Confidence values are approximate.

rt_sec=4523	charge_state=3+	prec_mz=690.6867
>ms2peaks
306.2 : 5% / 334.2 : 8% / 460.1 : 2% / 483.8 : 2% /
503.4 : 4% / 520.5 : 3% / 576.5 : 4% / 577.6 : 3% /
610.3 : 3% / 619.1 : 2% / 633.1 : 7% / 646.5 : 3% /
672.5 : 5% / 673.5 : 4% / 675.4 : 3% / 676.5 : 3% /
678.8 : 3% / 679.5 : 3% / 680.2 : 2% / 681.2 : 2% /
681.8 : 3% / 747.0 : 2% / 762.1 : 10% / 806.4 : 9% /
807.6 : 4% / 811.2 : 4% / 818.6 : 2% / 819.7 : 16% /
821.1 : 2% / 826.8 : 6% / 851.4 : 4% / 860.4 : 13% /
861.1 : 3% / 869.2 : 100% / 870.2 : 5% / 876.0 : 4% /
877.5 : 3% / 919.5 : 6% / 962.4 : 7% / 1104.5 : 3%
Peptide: FWVDRFN[Deamidated]GQLNDFLAVK (98%)
Modifications: deamidation on N7; Formula: C98H140N24O26; Calculated mass: 2069.0371 Da; Mass error: +0.6 ppm; Share of listed intensity explained: 66%; Precursor neutral mass: 2069.038 Da; Order taken from the database: F1-W2, R5-F6, G8-Q9, N11-F13, A15-K17
Annotated peaks: y15++ = 869.2 | y14++ = 819.7 | y15-NH3++ or y15-H2O++ = 860.4 | y13++ = 762.1 | y7 = 806.4 | b2 = 334.2 | y8 = 919.5 | y7 13C = 807.6 | b6 = 851.4 | b14++ = 877.5 | y10 = 1104.5 | y11++ = 610.3 | y8++ = 460.1 | b13++ = 821.1

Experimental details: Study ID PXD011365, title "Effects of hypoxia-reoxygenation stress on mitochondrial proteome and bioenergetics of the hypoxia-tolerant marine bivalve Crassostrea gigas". Sample source (organism): Magallana gigas. Sample details: material: gill mitochondria. Protease: trypsin. Precursor fragmentation: CID. Low-resolution MS/MS; allow 0.5 m/z on fragment masses.